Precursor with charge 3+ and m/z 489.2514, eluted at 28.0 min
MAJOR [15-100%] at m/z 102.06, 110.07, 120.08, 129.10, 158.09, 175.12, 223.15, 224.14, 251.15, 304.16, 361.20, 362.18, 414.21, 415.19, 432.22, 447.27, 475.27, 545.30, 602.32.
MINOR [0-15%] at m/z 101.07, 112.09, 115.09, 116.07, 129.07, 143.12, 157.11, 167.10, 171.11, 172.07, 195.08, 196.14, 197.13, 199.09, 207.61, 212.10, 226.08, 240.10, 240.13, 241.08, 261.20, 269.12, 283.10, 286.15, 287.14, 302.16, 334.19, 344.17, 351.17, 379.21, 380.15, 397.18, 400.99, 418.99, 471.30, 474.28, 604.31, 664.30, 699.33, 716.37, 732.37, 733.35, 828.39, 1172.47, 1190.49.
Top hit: QLHIEENGLQER (prob. 99%)
Mods: none | Calculated monoisotopic mass: 1464.7321 Da | Mass error: +0.2 ppm | Matched intensity: 72% | Backbone bonds with an ion: 7 of 11 | From protein: UDP-N-acetyl-D-mannosamine dehydrogenase (wecC, A0A0B6ASU1) | Protein's organism: Priestia megaterium | Neutral mass: 1464.732 Da | Stretches of unproven order: Q1-H3, I4-E6
Fragment annotation: a1 = 101.07, immonium E = 102.06, immonium H = 110.07, immonium R-NH3 = 112.09, internal GL-CO = 143.12, y1-H2O = 157.11, y1-NH3 = 158.09, internal GL = 171.11, internal NG = 172.07, y1 = 175.12, y3-H2O++ = 207.61, internal LH-CO = 223.15, b2-H2O = 224.14, internal LH = 251.15, y2-H2O = 286.15, y2-NH3 = 287.14, b5-H2O++ = 302.16, y2 = 304.16, b3-H2O = 361.20, b3-NH3 = 362.18, b3 = 379.21, y3-H2O = 414.21, y3-NH3 = 415.19, y3 = 432.22, b4-H2O = 474.28, b4-NH3 = 475.27, y4 = 545.30, y5 = 602.32, b5-NH3 = 604.31, y6 = 716.37, b6-H2O = 732.37, b6-NH3 = 733.35, y7-NH3 = 828.39

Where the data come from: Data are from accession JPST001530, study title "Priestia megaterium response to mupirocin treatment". Sample origin: Priestia megaterium NBRC 15308 = ATCC 14581. Experimental condition: strain: NBRC 15308 (ATCC 14581). Peptides were produced with trypsin as the protease. Which instrument? Q Exactive.